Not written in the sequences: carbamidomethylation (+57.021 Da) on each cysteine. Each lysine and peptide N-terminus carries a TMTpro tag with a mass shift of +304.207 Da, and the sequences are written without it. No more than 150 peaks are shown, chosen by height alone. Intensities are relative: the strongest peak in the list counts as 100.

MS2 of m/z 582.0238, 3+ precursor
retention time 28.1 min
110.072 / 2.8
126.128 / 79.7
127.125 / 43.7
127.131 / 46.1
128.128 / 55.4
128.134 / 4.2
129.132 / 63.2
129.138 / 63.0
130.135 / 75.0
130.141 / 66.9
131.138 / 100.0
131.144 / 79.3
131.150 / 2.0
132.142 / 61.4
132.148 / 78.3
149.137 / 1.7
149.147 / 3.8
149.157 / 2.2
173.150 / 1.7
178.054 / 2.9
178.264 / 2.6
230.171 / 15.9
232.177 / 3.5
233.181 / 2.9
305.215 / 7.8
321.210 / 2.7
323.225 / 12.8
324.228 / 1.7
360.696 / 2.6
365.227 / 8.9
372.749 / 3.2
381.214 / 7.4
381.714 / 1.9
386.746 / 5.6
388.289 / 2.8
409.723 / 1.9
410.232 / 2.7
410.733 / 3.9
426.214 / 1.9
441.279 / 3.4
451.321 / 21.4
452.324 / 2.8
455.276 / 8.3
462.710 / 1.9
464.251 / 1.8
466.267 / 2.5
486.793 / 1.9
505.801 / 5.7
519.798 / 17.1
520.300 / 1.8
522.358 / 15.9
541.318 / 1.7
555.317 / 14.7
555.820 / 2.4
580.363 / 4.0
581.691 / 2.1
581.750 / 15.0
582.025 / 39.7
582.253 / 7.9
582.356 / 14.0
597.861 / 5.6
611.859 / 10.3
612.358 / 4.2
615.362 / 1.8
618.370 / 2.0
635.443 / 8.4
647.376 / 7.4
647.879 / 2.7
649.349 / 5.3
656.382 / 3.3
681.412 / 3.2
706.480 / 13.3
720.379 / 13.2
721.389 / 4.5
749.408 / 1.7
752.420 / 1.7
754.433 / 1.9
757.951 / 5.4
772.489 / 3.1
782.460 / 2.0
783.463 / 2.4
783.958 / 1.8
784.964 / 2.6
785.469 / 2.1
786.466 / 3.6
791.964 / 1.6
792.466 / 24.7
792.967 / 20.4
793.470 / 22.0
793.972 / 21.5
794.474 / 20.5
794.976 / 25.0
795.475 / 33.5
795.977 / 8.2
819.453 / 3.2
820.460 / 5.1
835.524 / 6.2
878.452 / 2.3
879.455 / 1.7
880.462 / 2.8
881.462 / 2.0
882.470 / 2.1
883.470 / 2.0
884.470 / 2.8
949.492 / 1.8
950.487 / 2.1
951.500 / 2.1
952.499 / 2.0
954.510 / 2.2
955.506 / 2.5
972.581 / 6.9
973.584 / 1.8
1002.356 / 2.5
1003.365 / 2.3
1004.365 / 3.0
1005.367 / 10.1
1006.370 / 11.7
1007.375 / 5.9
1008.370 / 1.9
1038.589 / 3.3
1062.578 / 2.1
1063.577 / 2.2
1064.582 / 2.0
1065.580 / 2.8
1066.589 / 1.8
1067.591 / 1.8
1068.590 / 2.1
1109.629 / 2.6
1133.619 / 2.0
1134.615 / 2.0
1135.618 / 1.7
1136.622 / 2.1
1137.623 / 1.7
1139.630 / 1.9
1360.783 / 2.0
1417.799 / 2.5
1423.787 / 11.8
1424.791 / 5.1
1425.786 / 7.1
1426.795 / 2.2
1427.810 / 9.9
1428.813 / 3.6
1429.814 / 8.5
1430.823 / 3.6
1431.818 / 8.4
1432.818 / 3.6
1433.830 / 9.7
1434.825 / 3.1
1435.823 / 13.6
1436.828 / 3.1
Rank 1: no reliable match
Neutral mass: 1743.050 Da

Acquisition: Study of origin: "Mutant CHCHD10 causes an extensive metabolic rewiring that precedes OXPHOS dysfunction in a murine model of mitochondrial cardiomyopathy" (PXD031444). Biological source: Mus musculus. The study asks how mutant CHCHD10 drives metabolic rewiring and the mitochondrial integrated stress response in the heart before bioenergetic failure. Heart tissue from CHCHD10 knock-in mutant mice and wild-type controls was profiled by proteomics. The sample: material: heart. Protease for the digest: trypsin. The instrument was Orbitrap Fusion Lumos, and the fragmentation method was HCD.